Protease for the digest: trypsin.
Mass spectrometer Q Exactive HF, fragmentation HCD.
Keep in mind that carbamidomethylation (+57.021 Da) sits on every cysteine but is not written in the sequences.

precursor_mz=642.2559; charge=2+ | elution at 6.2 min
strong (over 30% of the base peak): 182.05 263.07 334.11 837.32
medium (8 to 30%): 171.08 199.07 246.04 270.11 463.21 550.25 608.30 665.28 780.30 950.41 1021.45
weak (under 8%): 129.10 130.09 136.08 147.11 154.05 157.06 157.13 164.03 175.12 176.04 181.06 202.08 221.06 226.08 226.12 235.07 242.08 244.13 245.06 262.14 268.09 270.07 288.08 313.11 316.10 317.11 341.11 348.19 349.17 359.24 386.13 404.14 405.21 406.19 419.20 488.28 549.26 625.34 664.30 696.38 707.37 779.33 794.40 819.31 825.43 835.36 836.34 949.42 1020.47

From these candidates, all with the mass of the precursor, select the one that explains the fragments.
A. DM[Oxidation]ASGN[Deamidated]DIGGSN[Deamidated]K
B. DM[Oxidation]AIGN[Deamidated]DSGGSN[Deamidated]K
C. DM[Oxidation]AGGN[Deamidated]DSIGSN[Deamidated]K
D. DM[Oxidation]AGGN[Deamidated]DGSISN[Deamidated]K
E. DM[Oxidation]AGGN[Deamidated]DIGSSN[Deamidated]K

B, DM[Oxidation]AIGN[Deamidated]DSGGSN[Deamidated]K.

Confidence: firm
What each peak is:
- b2, 263.07
- b3, 334.11
- y9, 837.32
- y6, 550.25
- y7, 665.28
- b2-CH4SO, 199.07
- b3-CH4SO, 270.11
- y10, 950.41
- y11, 1021.45
- y5, 463.21
- y8, 780.30
- y4, 406.19
- b3-H2O, 316.10
- y3, 349.17
- y1-H2O, 129.10
- y9-H2O, 819.31
- b2-H2O, 245.06
- y2, 262.14
- y1, 147.11
- a2, 235.07
- internal GN[Deamidated]D, 288.08
- y1-NH3, 130.09
- internal SGG, 202.08
- y2-H2O, 244.13
- internal DSGG, 317.11